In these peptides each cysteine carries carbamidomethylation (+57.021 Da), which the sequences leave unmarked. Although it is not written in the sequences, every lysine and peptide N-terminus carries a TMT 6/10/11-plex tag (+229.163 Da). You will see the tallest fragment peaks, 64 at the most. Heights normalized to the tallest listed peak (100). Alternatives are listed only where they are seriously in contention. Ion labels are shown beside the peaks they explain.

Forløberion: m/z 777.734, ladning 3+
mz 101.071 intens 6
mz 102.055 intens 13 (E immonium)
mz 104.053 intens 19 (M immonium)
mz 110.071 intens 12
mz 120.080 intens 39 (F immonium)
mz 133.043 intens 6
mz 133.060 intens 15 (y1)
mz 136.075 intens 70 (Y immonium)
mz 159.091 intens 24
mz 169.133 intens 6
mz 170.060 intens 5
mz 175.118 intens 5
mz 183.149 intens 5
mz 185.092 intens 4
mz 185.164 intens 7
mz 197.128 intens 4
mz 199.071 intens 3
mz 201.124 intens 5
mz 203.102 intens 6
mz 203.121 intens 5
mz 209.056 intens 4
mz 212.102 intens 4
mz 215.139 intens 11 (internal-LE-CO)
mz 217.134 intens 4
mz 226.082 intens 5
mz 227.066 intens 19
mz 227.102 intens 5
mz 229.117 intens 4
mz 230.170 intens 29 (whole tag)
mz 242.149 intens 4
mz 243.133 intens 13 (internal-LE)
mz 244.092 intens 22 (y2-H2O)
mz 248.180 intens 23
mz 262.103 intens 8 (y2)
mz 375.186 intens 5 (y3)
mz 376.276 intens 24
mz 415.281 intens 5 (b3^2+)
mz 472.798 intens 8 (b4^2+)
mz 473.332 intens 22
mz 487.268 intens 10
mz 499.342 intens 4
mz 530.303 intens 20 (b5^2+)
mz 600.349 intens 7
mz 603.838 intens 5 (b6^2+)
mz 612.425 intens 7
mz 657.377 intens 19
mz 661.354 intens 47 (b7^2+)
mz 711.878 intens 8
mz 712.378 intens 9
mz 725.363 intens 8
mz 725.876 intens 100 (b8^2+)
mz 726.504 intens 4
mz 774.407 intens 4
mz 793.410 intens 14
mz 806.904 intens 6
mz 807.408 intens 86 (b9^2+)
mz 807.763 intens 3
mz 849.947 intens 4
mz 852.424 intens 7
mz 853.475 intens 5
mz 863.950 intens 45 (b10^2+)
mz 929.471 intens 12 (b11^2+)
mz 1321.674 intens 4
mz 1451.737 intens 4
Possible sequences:
  KLEDDFDEYIMVIEN, probability 0.99
PTMs: only the fixed ones
Elemental formula: C99[13C]8H165N19[15N]2O34S
Calculated monoisotopic mass: 2330.1758 Da
Protein match: Complement C3 (C3, Q2UVX4)
Residues: 1551-1565
Species: Bos taurus
Precursor neutral mass: 2330.180 Da
Cleavage: one end was not made by the enzyme
Residues the ladder does not order: K1-E3

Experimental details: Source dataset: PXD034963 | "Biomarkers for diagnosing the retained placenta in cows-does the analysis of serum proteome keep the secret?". The sample was taken from Bos taurus. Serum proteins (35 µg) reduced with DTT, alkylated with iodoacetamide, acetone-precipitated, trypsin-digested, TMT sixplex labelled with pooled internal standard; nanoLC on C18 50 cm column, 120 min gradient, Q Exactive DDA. Recorded for this sample: material: serum; time: 12-24 h after calving; mixed groups: retained placenta and physiologic puerperium samples plus pooled internal standard. Peptides were produced with trypsin as the protease. Run on Q Exactive.